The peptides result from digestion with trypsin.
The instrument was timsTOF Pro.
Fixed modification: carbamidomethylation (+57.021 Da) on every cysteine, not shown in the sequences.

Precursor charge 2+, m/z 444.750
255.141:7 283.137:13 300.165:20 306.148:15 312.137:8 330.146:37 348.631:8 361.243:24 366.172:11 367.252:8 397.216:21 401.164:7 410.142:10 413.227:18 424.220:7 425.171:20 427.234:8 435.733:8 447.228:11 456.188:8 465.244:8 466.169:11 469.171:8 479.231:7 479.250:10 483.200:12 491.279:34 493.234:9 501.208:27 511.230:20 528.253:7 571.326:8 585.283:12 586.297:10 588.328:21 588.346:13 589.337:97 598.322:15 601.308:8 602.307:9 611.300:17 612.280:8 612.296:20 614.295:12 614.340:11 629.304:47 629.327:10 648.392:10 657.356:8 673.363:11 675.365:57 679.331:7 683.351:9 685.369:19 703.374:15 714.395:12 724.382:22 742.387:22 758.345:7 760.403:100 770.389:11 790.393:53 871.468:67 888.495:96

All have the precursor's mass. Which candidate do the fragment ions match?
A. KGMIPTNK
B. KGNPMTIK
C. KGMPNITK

(B)
Matching the b and y ions to the spectrum gives 3 for A, 9 for B and 5 for C.

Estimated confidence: 0.99
What each peak is: {"b3-NH3+": 283.137, "b3+": 300.165, "b6-H2O++": 306.148, "PMT-H2O internal": 312.137, "PMT internal": 330.146, "y3+": 361.243, "b4+": 397.216, "b5-NH3+": 511.230, "b5+": 528.253, "y5-H2O+": 571.326, "y5+": 589.337, "a6+": 601.308, "b6-H2O+": 611.300, "b6-NH3+": 612.280, "b6+": 629.304, "y6-H2O+": 685.369, "y6+": 703.374, "a7+": 714.395, "b7-H2O+": 724.382, "b7+": 742.387, "y7+": 760.403, "parent+": 888.495}
Apparently also in the isolation window: VDSPSGLSK/2 at m/z 445.23, with y5+ 491.279, y6+ 588.328, y7+ 675.365, y8+ 790.393